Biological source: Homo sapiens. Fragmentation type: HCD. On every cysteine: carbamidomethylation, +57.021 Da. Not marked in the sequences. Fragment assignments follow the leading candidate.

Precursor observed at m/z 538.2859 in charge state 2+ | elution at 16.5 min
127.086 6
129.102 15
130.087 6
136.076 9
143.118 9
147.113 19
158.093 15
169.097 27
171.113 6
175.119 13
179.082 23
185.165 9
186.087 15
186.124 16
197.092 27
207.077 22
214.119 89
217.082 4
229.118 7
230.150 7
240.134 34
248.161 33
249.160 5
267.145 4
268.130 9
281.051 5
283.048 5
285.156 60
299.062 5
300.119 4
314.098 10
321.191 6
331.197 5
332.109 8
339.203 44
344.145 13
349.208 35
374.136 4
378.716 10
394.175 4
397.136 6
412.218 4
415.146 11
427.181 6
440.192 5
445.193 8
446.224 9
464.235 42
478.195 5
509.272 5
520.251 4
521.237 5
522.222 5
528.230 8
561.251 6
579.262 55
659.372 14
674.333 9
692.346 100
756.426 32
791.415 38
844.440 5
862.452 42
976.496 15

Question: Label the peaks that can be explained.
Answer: 147.113 -> y1; 248.161 -> y2; 349.208 -> y3; 464.235 -> y4; 579.262 -> y5; 692.346 -> y6; 791.415 -> y7; 862.452 -> y8; 976.496 -> y9; 214.119 -> b2; 285.156 -> b3; 129.102 -> y1-H2O; 130.087 -> y1-NH3; 230.150 -> y2-H2O; 331.197 -> y3-H2O; 446.224 -> y4-H2O; 561.251 -> y5-H2O; 674.333 -> y6-H2O; 844.440 -> y8-H2O; 197.092 -> b2-NH3; 267.145 -> b3-H2O; 268.130 -> b3-NH3; 186.124 -> a2; 143.118 -> internal AV-CO; 158.093 -> internal NA-CO; 171.113 -> internal AV; 186.087 -> internal NA; 217.082 -> internal DT; 229.118 -> internal ID; 314.098 -> internal DDT-H2O; 332.109 -> internal DDT; 344.145 -> internal IDD; 445.193 -> internal IDDT

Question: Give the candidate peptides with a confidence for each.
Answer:
* VNAVIDDTTK: 99%

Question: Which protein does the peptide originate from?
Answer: Dihydrolipoyllysine-residue succinyltransferase component of 2-oxoglutarate dehydrogenase complex, mitochondrial (DLST, P36957), residues 298 to 307.

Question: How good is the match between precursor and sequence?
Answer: The deviation from the calculated m/z of 538.2851 is +1.4 ppm.

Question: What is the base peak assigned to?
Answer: m/z: 692.346 | Ion: y6 | Description: the last 6 residues (IDDTTK), charge 1+